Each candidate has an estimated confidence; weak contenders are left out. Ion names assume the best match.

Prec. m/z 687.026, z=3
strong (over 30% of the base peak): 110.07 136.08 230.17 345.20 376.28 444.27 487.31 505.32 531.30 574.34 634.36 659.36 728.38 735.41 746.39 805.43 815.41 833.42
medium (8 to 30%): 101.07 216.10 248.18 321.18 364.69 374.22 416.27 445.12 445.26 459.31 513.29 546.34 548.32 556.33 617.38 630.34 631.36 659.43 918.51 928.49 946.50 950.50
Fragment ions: y1 at 376.28 | y2 at 505.32 | y3 at 634.36 | y4 at 735.41 | y6 at 950.50 | b1 at 345.20 | b2 at 444.27 | b3 at 531.30 | b4 at 659.36 | b5 at 746.39 | b6 at 833.42 | b7 at 946.50 | y2-H2O at 487.31 | b3-H2O at 513.29 | b5-H2O at 728.38 | b6-H2O at 815.41 | b7-H2O at 928.49 | a2 at 416.27 | a4 at 631.36 | a6 at 805.43 | a7 at 918.51 | internal-SQ at 216.10 | imm. Q at 101.07 | imm. Y at 136.08 | whole tag at 230.17
Best hit: [TMT6plex]-DVSQSSIYSQTEEK[TMT6plex]
Certainty: high
Modifications: a TMT 6/10/11-plex tag on the N-terminus and a TMT 6/10/11-plex tag on K14
Calculated mass: 2058.0523 Da
Backbone bonds with an ion: 12 of 13
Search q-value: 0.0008
Organism: Homo sapiens

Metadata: Species sampled: Homo sapiens. The sample: material: seminal plasma. enzyme=trypsin. Peptides were fragmented with HCD and the spectra were recorded on LTQ Orbitrap Velos.